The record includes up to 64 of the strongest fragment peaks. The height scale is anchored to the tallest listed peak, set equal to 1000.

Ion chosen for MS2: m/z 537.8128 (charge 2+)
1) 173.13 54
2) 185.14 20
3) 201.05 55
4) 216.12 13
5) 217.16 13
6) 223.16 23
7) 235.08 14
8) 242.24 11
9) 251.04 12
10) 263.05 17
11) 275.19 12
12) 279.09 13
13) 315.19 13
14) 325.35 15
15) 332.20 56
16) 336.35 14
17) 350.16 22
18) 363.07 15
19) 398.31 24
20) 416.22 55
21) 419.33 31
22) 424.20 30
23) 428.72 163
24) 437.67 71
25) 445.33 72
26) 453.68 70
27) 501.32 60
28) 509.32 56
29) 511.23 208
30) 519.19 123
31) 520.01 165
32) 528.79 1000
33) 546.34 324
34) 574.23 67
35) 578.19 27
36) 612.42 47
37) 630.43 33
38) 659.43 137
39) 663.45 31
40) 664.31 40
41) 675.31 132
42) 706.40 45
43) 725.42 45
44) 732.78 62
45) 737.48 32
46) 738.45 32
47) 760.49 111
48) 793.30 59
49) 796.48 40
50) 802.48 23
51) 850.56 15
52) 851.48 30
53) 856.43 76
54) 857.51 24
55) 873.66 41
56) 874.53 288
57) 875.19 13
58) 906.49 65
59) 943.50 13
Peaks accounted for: 173.13 a2 | 185.14 y1 | 201.05 b2 | 332.20 y2 | 398.31 b4-H2O | 416.22 b4 | 428.72 y7-H2O++ | 445.33 y3 | 501.32 a5 | 511.23 b5-H2O | 528.79 precursor-H2O++ | 546.34 y4 | 612.42 b6-H2O | 630.43 b6 | 659.43 y5 | 725.42 b7-H2O | 760.49 y6 | 856.43 y7-H2O | 874.53 y7
Rank 1: SLNTLTIFR(+10) - firm
Precursor error: +0.2 ppm | Matched intensity: 65% | Bond coverage: 7 of 8 | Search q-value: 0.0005 | Neutral mass: 1073.611 Da | Order not fixed by the main ion series: S1-L2

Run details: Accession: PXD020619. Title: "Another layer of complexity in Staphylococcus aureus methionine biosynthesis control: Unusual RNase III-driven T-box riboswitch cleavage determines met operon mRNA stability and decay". The sample comes from Staphylococcus aureus subsp. aureus str. Newman. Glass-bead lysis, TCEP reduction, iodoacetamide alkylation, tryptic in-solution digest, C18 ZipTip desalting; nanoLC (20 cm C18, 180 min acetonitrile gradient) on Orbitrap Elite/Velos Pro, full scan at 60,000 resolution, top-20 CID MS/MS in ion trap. Sample details: strain: Newman; material: cells; medium: chemically defined medium without methionine; treatment: methionine addition after methionine deprivation; dose: 10 mM methionine. The digestion used trypsin. MS2 resolution: low (0.5 m/z tolerance).